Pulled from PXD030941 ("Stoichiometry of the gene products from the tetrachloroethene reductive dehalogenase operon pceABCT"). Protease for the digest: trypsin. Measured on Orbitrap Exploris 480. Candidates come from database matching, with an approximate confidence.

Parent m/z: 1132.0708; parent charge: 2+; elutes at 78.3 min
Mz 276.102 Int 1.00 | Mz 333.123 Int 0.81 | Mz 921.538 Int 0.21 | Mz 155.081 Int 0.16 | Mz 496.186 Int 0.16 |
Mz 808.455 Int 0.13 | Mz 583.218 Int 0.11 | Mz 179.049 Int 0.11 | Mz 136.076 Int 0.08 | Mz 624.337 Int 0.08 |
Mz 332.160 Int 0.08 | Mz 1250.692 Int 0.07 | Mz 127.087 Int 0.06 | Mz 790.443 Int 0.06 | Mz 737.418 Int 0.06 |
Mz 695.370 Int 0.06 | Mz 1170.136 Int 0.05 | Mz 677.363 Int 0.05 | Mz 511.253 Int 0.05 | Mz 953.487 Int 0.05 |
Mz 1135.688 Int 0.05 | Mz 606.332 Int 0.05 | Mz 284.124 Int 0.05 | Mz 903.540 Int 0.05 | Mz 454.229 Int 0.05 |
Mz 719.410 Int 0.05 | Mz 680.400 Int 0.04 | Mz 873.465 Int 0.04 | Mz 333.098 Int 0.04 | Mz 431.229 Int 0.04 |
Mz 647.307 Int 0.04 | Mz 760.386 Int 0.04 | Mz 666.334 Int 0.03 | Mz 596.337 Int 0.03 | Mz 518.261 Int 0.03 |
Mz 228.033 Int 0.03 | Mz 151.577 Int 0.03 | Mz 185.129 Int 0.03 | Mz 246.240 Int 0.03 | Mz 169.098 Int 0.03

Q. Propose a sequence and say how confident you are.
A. ALLGPGDALLLTDPAYVSYGPC(cam) - 0.99

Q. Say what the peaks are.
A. y2 276.102, y3 333.123, b10 921.538, int GP 155.081, y4 496.186, b9 808.455, y5 583.218, y1 179.049, immonium Y 136.076, b7 624.337, int PAY 332.160, b13 1250.692, int GP-CO 127.087, b9-H2O 790.443, b8 695.370, b8-H2O 677.363, int DPA 284.124, int PGDAL 454.229, int PAYV 431.229, a7 596.337, int PAYVS 518.261, b2 185.129, int PA 169.098